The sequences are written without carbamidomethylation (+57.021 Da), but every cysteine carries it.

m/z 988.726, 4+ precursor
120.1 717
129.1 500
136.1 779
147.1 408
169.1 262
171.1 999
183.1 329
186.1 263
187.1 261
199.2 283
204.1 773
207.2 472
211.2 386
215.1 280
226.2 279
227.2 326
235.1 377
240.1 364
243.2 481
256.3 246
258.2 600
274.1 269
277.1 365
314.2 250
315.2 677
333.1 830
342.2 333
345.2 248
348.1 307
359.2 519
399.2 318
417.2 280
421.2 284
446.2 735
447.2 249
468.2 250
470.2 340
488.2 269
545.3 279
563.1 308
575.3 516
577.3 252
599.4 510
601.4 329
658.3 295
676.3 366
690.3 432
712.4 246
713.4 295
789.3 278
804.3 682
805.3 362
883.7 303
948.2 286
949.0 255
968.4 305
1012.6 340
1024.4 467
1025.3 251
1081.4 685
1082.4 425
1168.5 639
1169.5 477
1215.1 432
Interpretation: IGSFEAALLAYVDRDHAPLMQEINQSGGYN[Deamidated]DEIEGK, 0.20 / IGSFEAALLAYVDRDHAPLMQ[Deamidated]EINQSGGYNDEIEGK, 0.05
Neutral mass: 3950.875 Da
Fragment ions, taking the likeliest candidate: {"imm. F": 120.1, "imm. Y": 136.1, "y1": 147.1, "b2": 171.1, "y2-H2O": 186.1, "y2": 204.1, "b3-H2O": 240.1, "b3": 258.2, "y3": 333.1, "y4": 446.2, "y4 iso1": 447.2, "y5": 575.3, "a6": 577.3, "b7-H2O": 658.3, "b7": 676.3, "y6": 690.3, "b8": 789.3, "y7": 805.3, "y8": 968.4, "y10": 1082.4, "y11": 1169.5, "b22^2": 1215.1}

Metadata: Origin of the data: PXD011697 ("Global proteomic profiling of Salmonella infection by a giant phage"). In terms of species, the sample is from Salmonella phage SPN3US. Conditions of this sample: material: cells; medium: M9CA medium with glucose. Proteolytic enzyme: trypsin. Spectra were acquired on Orbitrap Fusion Lumos. The fragment scans are low resolution (about ±0.5 m/z).